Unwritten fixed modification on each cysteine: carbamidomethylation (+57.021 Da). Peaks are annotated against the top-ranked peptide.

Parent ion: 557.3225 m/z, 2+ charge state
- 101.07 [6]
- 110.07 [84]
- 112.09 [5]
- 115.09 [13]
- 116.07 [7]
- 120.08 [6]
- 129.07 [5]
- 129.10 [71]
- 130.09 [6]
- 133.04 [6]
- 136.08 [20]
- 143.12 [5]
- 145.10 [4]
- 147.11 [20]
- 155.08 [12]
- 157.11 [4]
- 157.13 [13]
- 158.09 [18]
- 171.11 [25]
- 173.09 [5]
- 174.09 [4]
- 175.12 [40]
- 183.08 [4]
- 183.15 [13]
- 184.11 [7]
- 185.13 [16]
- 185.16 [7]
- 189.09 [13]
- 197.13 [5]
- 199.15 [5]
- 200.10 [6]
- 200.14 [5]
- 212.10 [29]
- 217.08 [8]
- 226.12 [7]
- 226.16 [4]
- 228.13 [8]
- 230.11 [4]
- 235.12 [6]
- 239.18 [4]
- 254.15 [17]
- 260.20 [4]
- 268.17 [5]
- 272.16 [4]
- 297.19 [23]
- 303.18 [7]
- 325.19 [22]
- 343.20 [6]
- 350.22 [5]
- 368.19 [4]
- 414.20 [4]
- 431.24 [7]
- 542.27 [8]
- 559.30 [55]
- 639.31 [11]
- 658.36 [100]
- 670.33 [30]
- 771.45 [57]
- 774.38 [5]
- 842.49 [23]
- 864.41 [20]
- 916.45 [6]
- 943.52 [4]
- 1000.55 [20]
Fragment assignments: 175.12: y1+, 303.18: y2+, 431.24: y3+, 559.30: y4+, 658.36: y5+, 771.45: y6+, 842.49: y7+, 943.52: y8+, 1000.55: y9+, 171.11: b2+, 272.16: b3+, 343.20: b4+, 157.11: y1-H2O+, 158.09: y1-NH3+, 414.20: y3-NH3+, 542.27: y4-NH3+, 254.15: b3-H2O+, 325.19: b4-H2O+, 143.12: a2+, 145.10: int. TA-CO, 155.08: int. TA-H2O, 157.13: int. AL-CO, 173.09: int. TA, 185.13: int. AL, 200.14: int. VQ-CO, 212.10: int. GTA-H2O, 228.13: int. VQ, 230.11: int. GTA, 101.07: imm(Q), 112.09: imm(R-NH3)
Peptide call: LGTALVQQQR
How sure: 99%
Monoisotopic mass: 1112.6302 Da
Error: +0.2 ppm
Share of listed intensity explained: 55%
Cleavages seen: 9 of 9
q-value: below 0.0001
Neutral mass: 1112.630 Da

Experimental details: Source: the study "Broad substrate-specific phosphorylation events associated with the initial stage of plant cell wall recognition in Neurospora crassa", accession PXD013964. Sample origin: Neurospora crassa. Experimental condition: strain: FGSC 2489; genotype: wild type; medium: Vogel's salts, pre-grown on 2% sucrose; treatment: cellobiose; dose: 0.5%; time: 2 minute. Proteolytic enzyme: trypsin. The instrument was Q Exactive.